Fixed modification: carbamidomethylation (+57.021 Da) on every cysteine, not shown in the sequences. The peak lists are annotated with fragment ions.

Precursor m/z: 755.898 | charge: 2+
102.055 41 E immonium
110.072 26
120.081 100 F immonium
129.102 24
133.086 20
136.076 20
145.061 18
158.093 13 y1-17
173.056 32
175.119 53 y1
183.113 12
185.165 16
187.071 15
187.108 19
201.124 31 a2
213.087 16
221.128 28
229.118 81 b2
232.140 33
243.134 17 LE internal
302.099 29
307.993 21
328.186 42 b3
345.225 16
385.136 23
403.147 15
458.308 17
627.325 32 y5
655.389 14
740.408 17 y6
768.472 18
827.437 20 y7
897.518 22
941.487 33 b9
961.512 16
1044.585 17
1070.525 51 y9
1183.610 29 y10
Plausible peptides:
* IDVLENSLGFTFR (firm, 99%)
PTMs: none | Formula: C69H107N17O21 | Calculated mass: 1509.7827 Da | Intensity explained: 54% | Cleavages seen: 8 of 12 | Species: Rattus norvegicus | Measured neutral mass: 1509.781 Da | Termini: one end was not made by the enzyme

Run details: The sample originates from Rattus norvegicus. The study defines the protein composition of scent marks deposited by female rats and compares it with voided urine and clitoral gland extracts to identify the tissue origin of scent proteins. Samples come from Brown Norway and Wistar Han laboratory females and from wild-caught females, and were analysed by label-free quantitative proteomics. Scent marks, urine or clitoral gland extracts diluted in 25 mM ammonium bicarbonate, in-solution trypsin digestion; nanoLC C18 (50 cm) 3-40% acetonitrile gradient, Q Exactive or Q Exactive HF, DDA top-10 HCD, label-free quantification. Sample details: method: nanoLC-MS/MS, data-dependent acquisition, label-free. Digest: trypsin.